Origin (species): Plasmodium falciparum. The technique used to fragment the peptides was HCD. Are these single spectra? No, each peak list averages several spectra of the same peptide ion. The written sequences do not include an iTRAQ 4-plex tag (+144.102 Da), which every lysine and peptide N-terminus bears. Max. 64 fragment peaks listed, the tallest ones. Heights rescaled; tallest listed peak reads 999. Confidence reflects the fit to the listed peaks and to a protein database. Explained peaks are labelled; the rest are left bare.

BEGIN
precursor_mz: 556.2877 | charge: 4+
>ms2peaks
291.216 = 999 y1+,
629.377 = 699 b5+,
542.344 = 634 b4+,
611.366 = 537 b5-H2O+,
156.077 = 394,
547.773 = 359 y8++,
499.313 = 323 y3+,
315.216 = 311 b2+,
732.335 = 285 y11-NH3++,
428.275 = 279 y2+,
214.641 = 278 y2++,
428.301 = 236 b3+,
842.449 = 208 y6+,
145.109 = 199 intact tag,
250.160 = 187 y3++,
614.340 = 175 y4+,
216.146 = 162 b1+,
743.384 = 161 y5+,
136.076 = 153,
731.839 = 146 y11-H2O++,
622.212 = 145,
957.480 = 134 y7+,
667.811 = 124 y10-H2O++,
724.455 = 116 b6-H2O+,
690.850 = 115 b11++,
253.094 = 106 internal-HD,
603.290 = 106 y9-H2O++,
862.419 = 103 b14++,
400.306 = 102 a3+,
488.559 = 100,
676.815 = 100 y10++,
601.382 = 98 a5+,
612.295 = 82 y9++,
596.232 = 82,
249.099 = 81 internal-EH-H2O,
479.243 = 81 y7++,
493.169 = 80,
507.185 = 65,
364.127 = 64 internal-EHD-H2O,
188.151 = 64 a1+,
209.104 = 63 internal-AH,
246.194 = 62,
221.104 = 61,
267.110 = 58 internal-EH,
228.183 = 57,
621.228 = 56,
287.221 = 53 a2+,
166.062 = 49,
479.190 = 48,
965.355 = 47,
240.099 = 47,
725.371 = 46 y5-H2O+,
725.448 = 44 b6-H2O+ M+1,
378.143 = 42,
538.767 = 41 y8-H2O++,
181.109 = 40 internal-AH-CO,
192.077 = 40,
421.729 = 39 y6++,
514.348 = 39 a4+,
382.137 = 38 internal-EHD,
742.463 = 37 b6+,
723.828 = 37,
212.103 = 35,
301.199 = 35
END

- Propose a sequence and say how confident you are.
  * AVLNSIQEEHDVEDAHK: 0.99